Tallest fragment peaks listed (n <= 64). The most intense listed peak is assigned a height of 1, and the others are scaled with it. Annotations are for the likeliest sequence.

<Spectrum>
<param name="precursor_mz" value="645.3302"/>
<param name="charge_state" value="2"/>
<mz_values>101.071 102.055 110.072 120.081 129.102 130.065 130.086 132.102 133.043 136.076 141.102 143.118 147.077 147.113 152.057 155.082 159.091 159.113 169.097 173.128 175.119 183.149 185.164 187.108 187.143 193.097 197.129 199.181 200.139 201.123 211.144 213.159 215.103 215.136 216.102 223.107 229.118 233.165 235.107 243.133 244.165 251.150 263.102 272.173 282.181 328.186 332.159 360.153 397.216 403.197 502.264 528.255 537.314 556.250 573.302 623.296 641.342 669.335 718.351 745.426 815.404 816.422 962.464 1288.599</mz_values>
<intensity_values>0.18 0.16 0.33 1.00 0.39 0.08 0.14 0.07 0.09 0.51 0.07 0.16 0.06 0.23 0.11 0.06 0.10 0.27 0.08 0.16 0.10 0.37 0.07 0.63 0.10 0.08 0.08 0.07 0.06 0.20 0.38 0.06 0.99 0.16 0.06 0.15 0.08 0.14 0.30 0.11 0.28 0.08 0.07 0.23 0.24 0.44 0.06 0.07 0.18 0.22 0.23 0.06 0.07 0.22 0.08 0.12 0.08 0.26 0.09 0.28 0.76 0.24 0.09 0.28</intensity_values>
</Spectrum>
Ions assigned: 147.077 y1 +Q; 397.216 y3 +HL; 718.351 y6 +GYT; 815.404 y7 +P; 962.464 y8 +F; 215.103 b2 +DV; 328.186 b3 +L; 243.133 y2-17; 187.108 a2; 556.250 internal-PGYTH; 669.335 internal-PGYTHL; 101.071 Imm-Q; 110.072 Imm-H; 120.081 Imm-F; 136.076 Imm-Y
Candidate: DVLFPGYTHLQ
Certainty: secure
Alternative assignments: nothing close
Modifications: none | Elemental formula: C61H88N14O17 | Intensity explained: 44% | Bond coverage: 6 of 10 | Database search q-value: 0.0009 | Precursor neutral mass: 1288.646 Da | Specificity: one end was not made by the enzyme

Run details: In terms of species, the sample is from Mus musculus. Proteolysis was carried out with trypsin. Instrument: timsTOF. Fragment m/z values are singly charged equivalents where a charge could be assigned, and as recorded otherwise.